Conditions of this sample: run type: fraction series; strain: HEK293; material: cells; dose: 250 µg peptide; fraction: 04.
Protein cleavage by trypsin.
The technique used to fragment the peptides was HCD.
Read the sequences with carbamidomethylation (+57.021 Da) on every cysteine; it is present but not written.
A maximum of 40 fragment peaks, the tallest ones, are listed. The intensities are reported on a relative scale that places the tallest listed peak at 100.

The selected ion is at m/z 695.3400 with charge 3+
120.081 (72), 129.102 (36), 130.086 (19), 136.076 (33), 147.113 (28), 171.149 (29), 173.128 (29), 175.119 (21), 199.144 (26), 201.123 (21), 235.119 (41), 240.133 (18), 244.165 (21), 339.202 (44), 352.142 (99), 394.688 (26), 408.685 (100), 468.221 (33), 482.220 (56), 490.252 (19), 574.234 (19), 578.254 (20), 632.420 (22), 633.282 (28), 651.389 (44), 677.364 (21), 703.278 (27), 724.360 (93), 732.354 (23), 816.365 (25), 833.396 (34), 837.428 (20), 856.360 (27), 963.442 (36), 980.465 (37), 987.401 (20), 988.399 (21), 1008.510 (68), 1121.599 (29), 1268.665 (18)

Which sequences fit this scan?
HPDSHQ(deam)LFIGNLPHEVDK
Match confidence: 99%

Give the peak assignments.
mz,ion
120.081,imm F
129.102,y1-H2O
130.086,y1-NH3
147.113,y1
235.119,b2
352.142,b6++
408.685,b7++
482.220,b8++
490.252,y4
574.234,b5
578.254,PHEVD internal
703.278,b6
724.360,y6
816.365,b7
963.442,b8
1008.510,y9
1121.599,y10
1268.665,y11
Looks chimeric with: M(ox)HSPQTSAMLFTVDNEAGK [z=3] - y6 633.282, y7 732.354, y8 833.396, b8 856.360, y9 980.465, b9 987.401